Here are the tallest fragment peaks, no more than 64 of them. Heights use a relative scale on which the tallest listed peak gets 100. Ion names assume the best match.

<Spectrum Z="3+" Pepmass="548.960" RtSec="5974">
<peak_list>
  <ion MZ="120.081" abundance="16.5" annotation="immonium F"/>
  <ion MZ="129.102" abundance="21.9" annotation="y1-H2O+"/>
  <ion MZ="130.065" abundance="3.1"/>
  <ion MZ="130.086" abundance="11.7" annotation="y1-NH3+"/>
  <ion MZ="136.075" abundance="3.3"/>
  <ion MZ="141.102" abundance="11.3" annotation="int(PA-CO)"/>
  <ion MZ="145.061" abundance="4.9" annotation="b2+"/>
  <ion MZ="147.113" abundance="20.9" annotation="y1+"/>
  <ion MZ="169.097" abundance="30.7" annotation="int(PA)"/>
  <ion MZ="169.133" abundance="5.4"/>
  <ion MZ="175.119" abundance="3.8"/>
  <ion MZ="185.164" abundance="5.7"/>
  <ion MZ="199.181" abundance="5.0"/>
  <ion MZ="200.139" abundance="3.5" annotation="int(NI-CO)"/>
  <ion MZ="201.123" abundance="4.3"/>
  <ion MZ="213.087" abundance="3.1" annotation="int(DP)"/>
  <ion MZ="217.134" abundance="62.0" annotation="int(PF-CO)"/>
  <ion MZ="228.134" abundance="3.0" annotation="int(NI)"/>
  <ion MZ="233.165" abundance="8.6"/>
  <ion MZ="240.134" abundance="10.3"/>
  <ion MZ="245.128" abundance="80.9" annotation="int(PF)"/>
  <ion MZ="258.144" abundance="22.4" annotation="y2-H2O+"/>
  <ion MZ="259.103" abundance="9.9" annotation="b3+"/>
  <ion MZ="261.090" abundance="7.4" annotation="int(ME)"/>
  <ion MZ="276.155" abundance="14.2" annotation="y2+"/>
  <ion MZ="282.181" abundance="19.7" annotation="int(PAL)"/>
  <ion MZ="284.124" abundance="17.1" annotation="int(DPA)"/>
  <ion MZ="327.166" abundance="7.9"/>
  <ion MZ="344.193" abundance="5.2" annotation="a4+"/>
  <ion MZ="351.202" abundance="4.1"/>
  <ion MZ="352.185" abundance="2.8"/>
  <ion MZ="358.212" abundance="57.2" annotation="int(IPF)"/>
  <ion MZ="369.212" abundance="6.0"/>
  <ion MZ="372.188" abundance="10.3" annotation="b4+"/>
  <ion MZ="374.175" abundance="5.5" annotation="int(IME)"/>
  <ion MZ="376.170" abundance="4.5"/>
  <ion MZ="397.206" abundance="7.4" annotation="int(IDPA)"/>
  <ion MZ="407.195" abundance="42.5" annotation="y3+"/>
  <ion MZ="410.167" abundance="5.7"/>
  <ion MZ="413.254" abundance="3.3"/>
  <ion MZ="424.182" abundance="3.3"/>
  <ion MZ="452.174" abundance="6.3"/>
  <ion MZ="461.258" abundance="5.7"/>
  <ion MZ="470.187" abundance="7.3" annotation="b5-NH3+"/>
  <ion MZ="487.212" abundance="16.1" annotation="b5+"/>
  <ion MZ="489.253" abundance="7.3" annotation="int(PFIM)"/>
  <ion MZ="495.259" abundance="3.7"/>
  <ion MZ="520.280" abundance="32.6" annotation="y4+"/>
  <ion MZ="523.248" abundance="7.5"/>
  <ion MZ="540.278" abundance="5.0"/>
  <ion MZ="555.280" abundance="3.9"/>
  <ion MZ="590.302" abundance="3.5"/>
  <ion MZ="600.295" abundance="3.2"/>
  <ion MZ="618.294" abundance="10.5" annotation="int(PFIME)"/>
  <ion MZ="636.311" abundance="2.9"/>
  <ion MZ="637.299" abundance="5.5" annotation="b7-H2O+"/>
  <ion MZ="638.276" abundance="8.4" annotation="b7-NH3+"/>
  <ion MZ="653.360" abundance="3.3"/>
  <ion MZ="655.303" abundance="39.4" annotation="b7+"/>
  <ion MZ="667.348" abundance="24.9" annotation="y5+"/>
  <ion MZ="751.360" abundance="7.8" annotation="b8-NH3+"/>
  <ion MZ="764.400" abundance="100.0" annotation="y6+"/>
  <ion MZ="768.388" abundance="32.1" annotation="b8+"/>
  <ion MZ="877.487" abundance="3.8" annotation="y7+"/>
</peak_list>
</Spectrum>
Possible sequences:
1. SGNIDPALIPFIMEK, 99%
Mods: none
Formula: C75H121N17O22S
Monoisotopic mass: 1643.8593 Da
Intensity explained: 86%
Cleavages seen: 12 of 14
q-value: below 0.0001
Precursor neutral mass: 1643.858 Da
Order not fixed by the main ion series: S1-G2, P6-A7

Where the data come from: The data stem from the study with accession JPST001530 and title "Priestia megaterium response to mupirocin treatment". Sample from Priestia megaterium NBRC 15308 = ATCC 14581. Recorded for this sample: strain: NBRC 15308 (ATCC 14581). The peptides result from digestion with trypsin. Acquired on Q Exactive.